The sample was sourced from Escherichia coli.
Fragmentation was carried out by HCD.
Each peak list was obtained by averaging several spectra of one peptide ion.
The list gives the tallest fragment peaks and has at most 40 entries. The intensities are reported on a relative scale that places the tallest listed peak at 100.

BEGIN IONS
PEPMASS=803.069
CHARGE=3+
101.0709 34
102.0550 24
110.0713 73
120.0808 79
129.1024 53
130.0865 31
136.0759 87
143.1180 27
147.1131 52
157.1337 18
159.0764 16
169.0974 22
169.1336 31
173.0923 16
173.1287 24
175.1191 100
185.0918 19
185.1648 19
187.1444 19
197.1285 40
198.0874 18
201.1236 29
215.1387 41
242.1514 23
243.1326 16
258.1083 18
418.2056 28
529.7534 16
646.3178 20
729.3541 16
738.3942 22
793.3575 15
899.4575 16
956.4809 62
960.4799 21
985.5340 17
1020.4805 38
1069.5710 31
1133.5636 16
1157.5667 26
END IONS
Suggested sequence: VPPHSIEAEQSVLGGLM(ox)LDNER
Certainty: good, 90%
Mods: oxidation on M17
Share of listed intensity explained: 47%
Residues the ladder does not order: V1-P2, P3-E9, Q10-V12, G14-L16, L18-D19, N20-E21
Peak identities:
y1	175.1191
Imm-H	110.0713
y9-CH4SO	956.4809
b2	197.1285
y9	1020.4805
Imm-Q	101.0709
a2	169.1336
y10-CH4SO	1069.5710
y3	418.2056
b11-H2O	1157.5667
Imm-E	102.0550
b9	960.4799
y5	646.3178
y6-CH4SO	729.3541
y8-CH4SO	899.4575
y10	1133.5636
y6	793.3575